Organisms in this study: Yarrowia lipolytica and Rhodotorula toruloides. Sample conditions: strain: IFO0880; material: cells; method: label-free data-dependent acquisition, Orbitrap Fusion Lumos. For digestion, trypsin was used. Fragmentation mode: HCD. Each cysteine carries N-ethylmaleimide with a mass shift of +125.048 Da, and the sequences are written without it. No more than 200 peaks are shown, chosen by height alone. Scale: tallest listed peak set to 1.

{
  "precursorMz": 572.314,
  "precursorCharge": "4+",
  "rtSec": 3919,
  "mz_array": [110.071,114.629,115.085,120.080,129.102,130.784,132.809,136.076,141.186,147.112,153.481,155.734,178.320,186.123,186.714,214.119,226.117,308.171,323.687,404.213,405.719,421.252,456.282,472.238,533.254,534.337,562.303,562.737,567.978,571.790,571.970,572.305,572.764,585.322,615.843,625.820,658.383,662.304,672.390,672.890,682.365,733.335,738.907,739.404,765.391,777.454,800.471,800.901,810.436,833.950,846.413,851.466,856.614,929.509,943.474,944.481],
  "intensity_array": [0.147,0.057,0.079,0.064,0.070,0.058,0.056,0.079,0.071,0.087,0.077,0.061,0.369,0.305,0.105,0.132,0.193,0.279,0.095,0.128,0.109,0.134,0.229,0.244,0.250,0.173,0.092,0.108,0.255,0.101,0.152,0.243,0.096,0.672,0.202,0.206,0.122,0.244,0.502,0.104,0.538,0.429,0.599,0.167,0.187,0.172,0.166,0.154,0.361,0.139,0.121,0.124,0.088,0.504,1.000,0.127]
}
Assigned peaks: y1 +K 147.11, y4 +DAA 404.21, y5 +E 533.25, y6 +E 662.30, y7 +A 733.34, y8 +L 846.41, y9 +P 943.47, y9++ 472.24, y12++ +GHL 625.82, y14++ +LI 738.91, y16++ +PQ 851.47, y16+++ 567.98, b4 456.28, b5 +E 585.32, b6 +P 682.37, b7 +Q 810.44, b7++ 405.72, b11++ 615.84, b12++ +L 672.39, b14++ +PL 777.45, y1-H2O 129.10, PQ internal 226.12, IGH internal 308.17, LIGH internal 421.25, H immonium 110.07, b12++ isotope 672.89, y14++ isotope 739.40, y9 isotope 944.48
Sequence: KVEVEPQLIGHLPLAEEDAAK
Confidence: 99%
Formula: C102H168N26O33; Calculated monoisotopic mass: 2285.2267 Da; Cleavages seen: 13 of 20; Measured neutral mass: 2285.227 Da